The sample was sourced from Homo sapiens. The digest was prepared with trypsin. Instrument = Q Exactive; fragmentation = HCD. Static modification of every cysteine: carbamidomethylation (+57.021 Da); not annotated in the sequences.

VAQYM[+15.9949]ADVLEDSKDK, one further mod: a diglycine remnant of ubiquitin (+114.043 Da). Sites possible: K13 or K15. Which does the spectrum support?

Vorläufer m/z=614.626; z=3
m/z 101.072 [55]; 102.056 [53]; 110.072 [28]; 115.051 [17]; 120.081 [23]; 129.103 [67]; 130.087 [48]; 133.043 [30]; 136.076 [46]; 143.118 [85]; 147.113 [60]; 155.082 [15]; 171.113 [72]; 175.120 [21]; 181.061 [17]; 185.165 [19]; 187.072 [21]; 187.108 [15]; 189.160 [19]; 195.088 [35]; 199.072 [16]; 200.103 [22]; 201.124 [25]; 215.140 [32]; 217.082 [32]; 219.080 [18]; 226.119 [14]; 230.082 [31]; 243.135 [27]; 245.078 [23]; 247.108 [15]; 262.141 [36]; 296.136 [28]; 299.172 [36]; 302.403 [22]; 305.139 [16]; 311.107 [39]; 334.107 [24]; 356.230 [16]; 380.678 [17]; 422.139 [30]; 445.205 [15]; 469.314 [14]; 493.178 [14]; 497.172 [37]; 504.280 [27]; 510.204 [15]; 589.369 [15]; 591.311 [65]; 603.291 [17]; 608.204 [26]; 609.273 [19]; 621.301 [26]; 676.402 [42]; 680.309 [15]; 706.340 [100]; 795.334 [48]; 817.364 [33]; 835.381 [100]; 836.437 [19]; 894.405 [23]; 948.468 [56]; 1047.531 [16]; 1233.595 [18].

Fits K13, not K15: y1+ at 147.113 and y2+ at 262.141. Localized to K13: VAQYM[+15.9949]ADVLEDSK[+114.0429]DK.

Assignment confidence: 99%
Annotation: 147.113 [y1+], 262.141 [y2+], 504.280 [y3+], 591.311 [y4+], 706.340 [y5+], 835.381 [y6+], 948.468 [y7+], 1047.531 [y8+], 1233.595 [y10+], 171.113 [b2+], 299.172 [b3+], 609.273 [b5+], 680.309 [b6+], 795.334 [b7+], 894.405 [b8+], 129.103 [y1-H2O+], 130.087 [y1-NH3+], 817.364 [y6-H2O+], 445.205 [b4-NH3+], 143.118 [a2+], 187.072 [int. AD], 200.103 [int. AQ], 215.140 [int. LE-CO], 217.082 [int. ED-CO], 219.080 [int. M[+15.9949]A], 243.135 [int. LE], 245.078 [int. ED], 311.107 [int. YM[+15.9949]], 334.107 [int. M[+15.9949]AD], 497.172 [int. YM[+15.9949]AD], 510.204 [int. AQYM[+15.9949]], 101.072 [Q immonium], 102.056 [E immonium], 136.076 [Y immonium]